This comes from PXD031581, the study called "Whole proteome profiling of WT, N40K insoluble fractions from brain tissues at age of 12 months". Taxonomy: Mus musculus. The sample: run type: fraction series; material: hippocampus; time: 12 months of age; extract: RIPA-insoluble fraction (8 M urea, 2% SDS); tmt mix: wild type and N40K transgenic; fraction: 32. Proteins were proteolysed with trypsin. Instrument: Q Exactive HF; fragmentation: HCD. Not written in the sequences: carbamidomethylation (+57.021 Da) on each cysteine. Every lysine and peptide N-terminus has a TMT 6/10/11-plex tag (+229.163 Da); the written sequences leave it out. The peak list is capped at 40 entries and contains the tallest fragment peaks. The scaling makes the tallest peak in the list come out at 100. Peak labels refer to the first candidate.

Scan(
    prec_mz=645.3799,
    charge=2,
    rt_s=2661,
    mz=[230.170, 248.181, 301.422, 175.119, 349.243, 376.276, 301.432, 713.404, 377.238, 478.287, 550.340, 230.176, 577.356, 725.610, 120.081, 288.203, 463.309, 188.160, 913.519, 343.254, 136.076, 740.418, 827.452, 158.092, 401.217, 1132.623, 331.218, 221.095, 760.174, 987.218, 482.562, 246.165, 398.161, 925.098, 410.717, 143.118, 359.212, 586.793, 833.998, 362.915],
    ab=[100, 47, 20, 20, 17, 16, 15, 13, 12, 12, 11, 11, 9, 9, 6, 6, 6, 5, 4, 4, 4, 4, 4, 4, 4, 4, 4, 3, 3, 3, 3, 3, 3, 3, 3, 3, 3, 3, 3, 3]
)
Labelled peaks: 376.276 -> y1, 463.309 -> y2, 550.340 -> y3, 713.404 -> y4, 913.519 -> y6, 377.238 -> b1, 478.287 -> b2, 577.356 -> b3, 740.418 -> b4, 827.452 -> b5, 349.243 -> a1, 120.081 -> imm(F), 136.076 -> imm(Y), 230.170 -> tag ion
ID: FTVYSSK, 0.99
Theoretical neutral mass: 1288.7433 Da
Precursor error: +1.5 ppm
Organism: Mus musculus
Observed mass: 1288.745 Da